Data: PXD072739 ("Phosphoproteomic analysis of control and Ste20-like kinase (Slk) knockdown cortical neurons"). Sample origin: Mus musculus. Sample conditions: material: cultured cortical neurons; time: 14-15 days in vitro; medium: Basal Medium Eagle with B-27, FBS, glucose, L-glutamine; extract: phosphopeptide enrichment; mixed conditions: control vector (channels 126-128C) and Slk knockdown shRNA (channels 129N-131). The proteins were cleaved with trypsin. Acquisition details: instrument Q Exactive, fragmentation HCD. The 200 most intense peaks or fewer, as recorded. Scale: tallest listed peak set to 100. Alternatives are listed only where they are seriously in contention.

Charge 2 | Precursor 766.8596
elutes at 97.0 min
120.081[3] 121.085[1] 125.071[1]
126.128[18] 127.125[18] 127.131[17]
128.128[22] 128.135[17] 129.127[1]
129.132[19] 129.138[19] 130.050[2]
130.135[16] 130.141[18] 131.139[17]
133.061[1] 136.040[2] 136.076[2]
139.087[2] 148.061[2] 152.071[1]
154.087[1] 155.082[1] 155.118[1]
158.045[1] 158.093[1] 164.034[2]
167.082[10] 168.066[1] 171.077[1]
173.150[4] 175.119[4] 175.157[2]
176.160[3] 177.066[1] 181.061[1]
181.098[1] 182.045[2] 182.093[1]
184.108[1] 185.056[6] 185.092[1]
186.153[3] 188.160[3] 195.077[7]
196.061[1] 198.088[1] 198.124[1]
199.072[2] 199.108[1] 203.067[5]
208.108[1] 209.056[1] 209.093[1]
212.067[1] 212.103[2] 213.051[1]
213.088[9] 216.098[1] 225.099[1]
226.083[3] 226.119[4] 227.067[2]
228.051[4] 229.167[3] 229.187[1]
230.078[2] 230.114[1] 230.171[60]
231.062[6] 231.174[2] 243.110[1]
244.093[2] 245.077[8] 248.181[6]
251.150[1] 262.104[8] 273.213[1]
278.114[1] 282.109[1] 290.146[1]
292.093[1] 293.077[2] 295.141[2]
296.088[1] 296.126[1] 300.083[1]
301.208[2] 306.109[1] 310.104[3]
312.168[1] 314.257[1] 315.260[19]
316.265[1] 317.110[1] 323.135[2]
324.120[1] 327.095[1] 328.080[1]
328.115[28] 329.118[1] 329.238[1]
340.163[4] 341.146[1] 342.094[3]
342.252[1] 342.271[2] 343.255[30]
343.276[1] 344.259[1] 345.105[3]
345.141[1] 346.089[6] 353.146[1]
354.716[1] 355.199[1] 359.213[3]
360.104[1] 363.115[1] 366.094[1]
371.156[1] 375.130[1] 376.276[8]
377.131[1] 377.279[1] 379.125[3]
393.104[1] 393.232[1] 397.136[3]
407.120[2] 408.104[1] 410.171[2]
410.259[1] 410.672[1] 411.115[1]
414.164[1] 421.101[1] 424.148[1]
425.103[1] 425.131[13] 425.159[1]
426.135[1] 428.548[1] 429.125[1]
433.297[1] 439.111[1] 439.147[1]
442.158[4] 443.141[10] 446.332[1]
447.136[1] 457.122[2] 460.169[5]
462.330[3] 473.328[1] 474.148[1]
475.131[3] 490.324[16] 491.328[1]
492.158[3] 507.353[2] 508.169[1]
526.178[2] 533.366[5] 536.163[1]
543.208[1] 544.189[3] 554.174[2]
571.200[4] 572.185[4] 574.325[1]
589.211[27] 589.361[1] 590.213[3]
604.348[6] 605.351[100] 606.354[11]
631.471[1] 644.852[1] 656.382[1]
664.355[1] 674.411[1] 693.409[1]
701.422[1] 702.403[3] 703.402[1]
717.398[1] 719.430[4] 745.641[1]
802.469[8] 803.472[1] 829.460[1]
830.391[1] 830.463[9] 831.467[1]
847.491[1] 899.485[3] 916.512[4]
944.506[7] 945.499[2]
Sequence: [+229.1629]-IFDPQNPDDNE - firm
Modifications: a TMT 6/10/11-plex tag on the N-terminus | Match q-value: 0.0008 | Neutral mass: 1531.705 Da
Marked peaks:
120.081 imm. F
121.085 imm. F iso1
126.128 reporter
127.125 reporter
127.131 reporter
128.128 reporter
128.135 reporter
129.127 reporter
129.132 reporter
129.138 reporter
130.050 y1-H2O
130.135 reporter
130.141 reporter
131.139 reporter
148.061 y1
184.108 int NP-CO
185.092 int DP-CO
198.124 int PQ-CO
203.067 int DD-CO
212.103 int NP
213.088 int DP
226.119 int PQ
230.078 int DN
230.171 cleaved tag
231.062 int DD
231.174 cleaved tag iso1
243.110 int QN
244.093 y2-H2O
245.077 y2-NH3
262.104 y2
315.260 a1
316.265 a1 iso1
328.115 int PDD
329.118 int PDD iso1
340.163 int PQN
341.146 int DPQ
343.255 b1
344.259 b1 iso1
345.105 int DDN
360.104 y3-NH3
377.131 y3
442.158 int NPDD
462.330 a2
474.148 y4-H2O
475.131 y4-NH3
490.324 b2
491.328 b2 iso1
492.158 y4
571.200 y5-H2O
572.185 y5-NH3
589.211 y5
590.213 y5 iso1
605.351 b3
606.354 b3 iso1
674.411 a4
702.403 b4
703.402 b4 iso1
802.469 a5
803.472 a5 iso1
830.463 b5
831.467 b5 iso1
916.512 a6
944.506 b6